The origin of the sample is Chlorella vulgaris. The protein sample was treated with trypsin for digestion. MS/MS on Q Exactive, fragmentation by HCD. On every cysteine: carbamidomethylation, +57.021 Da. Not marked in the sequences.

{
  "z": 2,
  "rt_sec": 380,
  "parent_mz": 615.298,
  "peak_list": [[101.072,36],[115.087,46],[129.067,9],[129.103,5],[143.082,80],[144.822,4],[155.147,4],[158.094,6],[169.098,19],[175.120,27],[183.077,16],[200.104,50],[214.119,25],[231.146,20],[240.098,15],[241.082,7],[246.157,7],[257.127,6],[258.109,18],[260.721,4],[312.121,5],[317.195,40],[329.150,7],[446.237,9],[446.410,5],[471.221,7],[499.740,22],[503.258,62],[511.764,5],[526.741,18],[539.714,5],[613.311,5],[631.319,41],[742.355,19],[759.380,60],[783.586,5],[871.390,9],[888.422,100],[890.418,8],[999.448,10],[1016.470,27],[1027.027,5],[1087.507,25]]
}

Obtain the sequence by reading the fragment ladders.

Neutral mass 1228.581 Da (precursor m/z 615.298, 2+).

y series read C-terminus first; origin at water plus a proton (19.018):
y1 175.120: +156.102 = R
y2 246.157: +71.037 = A
y3 317.195: +71.038 = A
y4 446.237: +129.042 = E
y5 503.258: +57.021 = G
y6 631.319: +128.061 = Q
y7 759.380: +128.061 = Q
y8 888.422: +129.042 = E
y9 1016.470: +128.048 = Q
y10 1087.507: +71.037 = A
Step from the last y ion to MH+: 142.08 = a gap consistent with A + A

b series (read from the N-terminus; start 1.007, a proton):
b2 143.082: +142.075 = a gap consistent with A + A
b3 214.119: +71.037 = A
b5 471.221: +257.102 = perhaps A + W, or C(+57.02) + P, or E + Q (order unknown)

From these steps alone: [142.075]AQEQQGEAAR.

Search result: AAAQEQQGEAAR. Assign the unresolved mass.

AA accounts for the 142.075 gap (calc. 142.074).
Peptide mass: 1228.580 Da (calculated).

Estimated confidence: confident, 99%
Peak labels: {"175.12": "y1", "246.16": "y2", "317.20": "y3", "446.24": "y4", "503.26": "y5", "631.32": "y6", "759.38": "y7", "888.42": "y8", "1016.47": "y9", "1087.51": "y10", "143.08": "b2", "214.12": "b3", "471.22": "b5", "158.09": "y1-NH3", "613.31": "y6-H2O", "742.36": "y7-NH3", "871.39": "y8-NH3", "999.45": "y9-NH3", "499.74": "y9-H2O++", "115.09": "a2", "200.10": "int(AQ)", "240.10": "int(QE-H2O)", "257.13": "int(QQ)", "258.11": "int(QE)", "329.15": "int(AQE)", "101.07": "Q immonium"}